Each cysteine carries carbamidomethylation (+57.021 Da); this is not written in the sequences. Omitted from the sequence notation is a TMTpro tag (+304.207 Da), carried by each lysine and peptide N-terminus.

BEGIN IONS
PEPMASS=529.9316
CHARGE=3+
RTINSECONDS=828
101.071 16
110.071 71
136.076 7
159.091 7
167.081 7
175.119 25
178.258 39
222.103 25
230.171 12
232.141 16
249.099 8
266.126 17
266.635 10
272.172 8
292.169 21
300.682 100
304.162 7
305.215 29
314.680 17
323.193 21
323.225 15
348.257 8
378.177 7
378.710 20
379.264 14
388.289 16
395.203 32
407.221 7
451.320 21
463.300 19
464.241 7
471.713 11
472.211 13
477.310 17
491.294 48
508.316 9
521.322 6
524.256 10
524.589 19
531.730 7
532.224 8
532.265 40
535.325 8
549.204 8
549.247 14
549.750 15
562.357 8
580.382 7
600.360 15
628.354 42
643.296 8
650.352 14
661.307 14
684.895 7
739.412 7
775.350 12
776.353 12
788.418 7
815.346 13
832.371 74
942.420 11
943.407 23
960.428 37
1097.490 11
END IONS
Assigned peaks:
mz,ion
832.371,y7
110.071,immonium H
491.294,b1
628.354,b2
532.265,y4
960.428,y8
395.203,y3
305.215,whole tag
175.119,y1
943.407,y8-NH3
378.710,b3++
463.300,a1
266.126,HQ internal
314.680,b2++
101.071,immonium Q
232.141,y2
600.360,a2
549.750,y9++ iso1
549.247,y9++
661.307,y5
472.211,y8-H2O++ iso1
815.346,y7-NH3
776.353,y6 iso1
775.350,y6
471.713,y8-H2O++
1097.490,y9
942.420,y8-H2O
266.635,y4++
524.256,precursor-NH3+++
643.296,y5-H2O
464.241,b5++
407.221,b4++
378.177,y3-NH3
136.076,immonium Y
159.091,immonium W
Candidates, best first:
  WHQGNEHYGR - 99%
Modified residues: only the fixed ones | Theoretical neutral mass: 1586.7663 Da | Error: +4.2 ppm | Intensity explained: 62% | Bond coverage: 9 of 9 | Organism: Mus musculus | Order not fixed by the main ion series: none

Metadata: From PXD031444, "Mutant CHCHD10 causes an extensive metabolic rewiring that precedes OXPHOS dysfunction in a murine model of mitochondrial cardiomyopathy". The specimen is from Mus musculus. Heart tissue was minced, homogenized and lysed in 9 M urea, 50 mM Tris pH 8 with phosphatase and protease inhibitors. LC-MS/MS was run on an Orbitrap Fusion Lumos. Enzymatic digestion was performed using trypsin. Tandem mass spectra were obtained on Orbitrap Fusion Lumos by means of HCD fragmentation.